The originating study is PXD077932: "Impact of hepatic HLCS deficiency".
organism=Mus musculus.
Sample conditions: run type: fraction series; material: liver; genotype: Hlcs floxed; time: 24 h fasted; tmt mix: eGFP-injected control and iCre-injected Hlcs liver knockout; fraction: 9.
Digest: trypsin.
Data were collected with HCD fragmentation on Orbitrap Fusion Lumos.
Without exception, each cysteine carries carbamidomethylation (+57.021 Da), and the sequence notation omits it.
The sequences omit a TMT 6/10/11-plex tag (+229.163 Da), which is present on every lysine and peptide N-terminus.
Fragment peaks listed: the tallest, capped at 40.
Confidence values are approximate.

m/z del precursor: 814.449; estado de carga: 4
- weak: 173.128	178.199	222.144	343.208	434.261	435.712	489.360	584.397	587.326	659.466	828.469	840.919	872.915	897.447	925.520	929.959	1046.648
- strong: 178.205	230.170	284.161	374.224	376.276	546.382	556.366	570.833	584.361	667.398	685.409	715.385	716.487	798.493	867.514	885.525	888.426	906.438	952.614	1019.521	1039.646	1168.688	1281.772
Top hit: GSPITLSIGDGANDVSM[Oxidation]ILESHVGIGIK
Confidence in the match: 0.99
Theoretical neutral mass: 3253.7634 Da | Bond coverage: 14 of 27 | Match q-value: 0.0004 | From protein: Phospholipid-transporting ATPase 11C (Atp11c, Q9QZW0) | Location: 807-834 | Stretches of unproven order: G1-S2, P3-I4, I8-I18, H22-V23
Assignments:
376.276  y1
489.360  y2
546.382  y3
659.466  y4
716.487  y5
952.614  y7
1039.646  y8
1168.688  y9
1281.772  y10
374.224  b2
584.361  b4
685.409  b5
798.493  b6
885.525  b7
667.398  b5-H2O
867.514  b7-H2O
556.366  a4
230.170  tag ion